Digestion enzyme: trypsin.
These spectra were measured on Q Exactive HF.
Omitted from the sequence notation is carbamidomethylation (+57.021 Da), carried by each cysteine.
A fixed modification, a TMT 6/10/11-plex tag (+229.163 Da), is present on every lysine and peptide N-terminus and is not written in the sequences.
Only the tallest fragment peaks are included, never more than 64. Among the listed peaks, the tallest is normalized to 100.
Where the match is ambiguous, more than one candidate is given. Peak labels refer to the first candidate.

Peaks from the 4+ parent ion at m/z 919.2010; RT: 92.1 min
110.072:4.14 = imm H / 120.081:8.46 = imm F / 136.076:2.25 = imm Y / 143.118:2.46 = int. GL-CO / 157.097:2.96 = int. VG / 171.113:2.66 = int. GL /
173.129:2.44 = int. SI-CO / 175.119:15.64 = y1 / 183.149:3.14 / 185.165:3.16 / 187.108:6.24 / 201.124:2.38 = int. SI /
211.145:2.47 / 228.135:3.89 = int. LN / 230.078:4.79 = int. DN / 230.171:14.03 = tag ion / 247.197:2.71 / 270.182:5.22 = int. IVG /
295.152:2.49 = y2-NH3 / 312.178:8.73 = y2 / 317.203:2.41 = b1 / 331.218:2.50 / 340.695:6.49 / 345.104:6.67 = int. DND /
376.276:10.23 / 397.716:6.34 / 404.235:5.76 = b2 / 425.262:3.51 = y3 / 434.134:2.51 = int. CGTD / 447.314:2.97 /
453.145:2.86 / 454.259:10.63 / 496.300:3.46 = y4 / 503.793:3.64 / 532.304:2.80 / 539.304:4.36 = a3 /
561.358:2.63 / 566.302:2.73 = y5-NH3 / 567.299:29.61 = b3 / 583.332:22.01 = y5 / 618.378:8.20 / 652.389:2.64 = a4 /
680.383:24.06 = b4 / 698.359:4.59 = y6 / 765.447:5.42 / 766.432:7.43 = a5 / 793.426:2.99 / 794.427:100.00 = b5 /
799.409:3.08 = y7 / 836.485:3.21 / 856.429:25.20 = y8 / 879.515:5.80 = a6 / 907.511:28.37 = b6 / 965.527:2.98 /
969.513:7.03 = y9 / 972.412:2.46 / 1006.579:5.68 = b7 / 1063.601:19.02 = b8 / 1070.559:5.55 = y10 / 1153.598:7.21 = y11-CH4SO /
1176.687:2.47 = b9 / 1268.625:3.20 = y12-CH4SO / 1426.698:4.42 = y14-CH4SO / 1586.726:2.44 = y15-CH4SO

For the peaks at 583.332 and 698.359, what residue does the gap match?
The interval measures 115.027 and matches aspartate (D), residue mass 115.027.

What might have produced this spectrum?
SSYLNIVGLVGSIDNDFCGTDM[Oxidation]TIGTDSALHR, high

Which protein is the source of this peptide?
ATP-dependent 6-phosphofructokinase, muscle type (Pfkm, P47857), residues 153 to 184.

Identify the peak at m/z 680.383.
Identity of m/z 680.383: b4 - the first 4 residues (SSYL), charge 1+.

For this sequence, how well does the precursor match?
We calculate m/z 919.1973, so the error is +4.0 ppm.